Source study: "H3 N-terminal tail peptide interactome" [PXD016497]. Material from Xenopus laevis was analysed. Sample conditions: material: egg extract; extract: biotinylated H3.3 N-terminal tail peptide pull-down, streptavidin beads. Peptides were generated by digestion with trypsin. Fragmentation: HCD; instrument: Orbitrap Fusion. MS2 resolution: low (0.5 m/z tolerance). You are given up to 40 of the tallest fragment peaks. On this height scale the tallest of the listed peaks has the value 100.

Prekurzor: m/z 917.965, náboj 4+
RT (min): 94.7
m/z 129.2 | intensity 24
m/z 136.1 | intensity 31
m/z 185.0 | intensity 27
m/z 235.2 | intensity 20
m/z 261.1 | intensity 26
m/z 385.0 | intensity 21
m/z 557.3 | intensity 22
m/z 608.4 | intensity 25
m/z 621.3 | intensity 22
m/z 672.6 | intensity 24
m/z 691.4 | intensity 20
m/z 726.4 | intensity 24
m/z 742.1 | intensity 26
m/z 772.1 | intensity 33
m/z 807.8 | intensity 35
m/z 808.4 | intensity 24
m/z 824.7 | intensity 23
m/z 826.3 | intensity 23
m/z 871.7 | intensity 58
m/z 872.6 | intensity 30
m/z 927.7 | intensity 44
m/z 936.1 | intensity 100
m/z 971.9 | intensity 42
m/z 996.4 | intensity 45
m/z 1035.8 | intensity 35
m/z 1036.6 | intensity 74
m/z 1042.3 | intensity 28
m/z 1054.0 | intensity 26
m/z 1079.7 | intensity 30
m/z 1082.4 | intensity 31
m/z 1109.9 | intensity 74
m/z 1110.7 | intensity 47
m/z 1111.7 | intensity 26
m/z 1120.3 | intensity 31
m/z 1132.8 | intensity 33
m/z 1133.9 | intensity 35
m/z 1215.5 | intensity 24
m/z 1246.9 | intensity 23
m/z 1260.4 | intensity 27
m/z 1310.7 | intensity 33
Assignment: MEEIGEHVAPSEAAFSLEQAQAAAERLGYPVLVR (prob. 0.90)
Formula: C161H254N44O52S
Backbone bonds with an ion: 11 of 33
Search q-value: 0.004
Order not shown by the fragments: M1-E2, E3-H7, V8-A9, P10-A14, S16-L17, Q21-A22, A23-L32, V33-R34
Assigned peaks: 936.1 (y17++), 1109.9 (y20++), 871.7 (y16++), 996.4 (b9), 807.8 (y15++), 1035.8 (y19++), 772.1 (y14++), 1132.8 (b32+++), 136.1 (immonium Y), 261.1 (b2), 808.4 (b7-H2O), 672.6 (y12++), 726.4 (b14++), 826.3 (b7)